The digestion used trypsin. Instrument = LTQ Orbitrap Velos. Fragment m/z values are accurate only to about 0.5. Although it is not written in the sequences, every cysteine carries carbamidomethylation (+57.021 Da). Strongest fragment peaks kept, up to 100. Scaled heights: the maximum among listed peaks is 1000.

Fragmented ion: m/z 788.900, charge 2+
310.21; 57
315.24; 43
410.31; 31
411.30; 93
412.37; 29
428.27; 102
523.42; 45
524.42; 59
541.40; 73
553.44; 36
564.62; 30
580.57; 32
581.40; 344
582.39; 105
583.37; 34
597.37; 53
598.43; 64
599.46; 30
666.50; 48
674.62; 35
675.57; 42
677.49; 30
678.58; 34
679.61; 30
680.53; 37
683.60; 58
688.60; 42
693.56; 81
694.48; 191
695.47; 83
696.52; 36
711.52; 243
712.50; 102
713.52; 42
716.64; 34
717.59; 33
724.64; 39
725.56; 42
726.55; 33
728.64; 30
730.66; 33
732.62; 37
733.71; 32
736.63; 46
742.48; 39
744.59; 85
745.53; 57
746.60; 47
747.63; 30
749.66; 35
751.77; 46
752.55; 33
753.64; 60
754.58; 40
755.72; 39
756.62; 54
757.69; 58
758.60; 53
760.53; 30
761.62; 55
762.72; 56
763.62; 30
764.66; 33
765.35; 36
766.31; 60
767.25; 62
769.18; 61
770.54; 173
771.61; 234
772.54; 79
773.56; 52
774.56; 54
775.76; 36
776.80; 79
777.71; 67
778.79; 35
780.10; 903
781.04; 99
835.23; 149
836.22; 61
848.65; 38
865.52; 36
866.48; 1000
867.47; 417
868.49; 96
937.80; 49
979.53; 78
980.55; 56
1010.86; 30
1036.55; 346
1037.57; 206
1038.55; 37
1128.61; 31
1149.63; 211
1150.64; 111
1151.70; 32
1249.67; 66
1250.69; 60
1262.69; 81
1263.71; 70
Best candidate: QWILGLPGDATDYK
Match confidence: confident
Could also be: none in contention
Chemical formula: C73H109N17O22
Theoretical neutral mass: 1575.7933 Da
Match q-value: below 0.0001
Measured neutral mass: 1575.785 Da
Stretches of unproven order: Q1-W2, P7-G8, A10-D12, Y13-K14
Assignments: y8 = 866.48; p-H2O^2 = 780.10; y8+i = 867.47; y10 = 1036.55; b5-NH3 = 581.40; b6 = 711.52; y11 = 1149.63; y10+i = 1037.57; b6-NH3 = 694.48; y11+i = 1150.64; b5-NH3+i = 582.39; b3 = 428.27; b3-NH3 = 411.30; b6-NH3+i = 695.47; y12 = 1262.69; b6-H2O = 693.56; y9 = 979.53; b4 = 541.40; y12+i = 1263.71; b12-H2O = 1249.67; b5 = 598.43; b4-NH3 = 524.42; y2 = 310.21; y5 = 597.37; b4-H2O = 523.42; b2 = 315.24; b8 = 865.52; b3-H2O = 410.31; b5+i = 599.46; b3-NH3+i = 412.37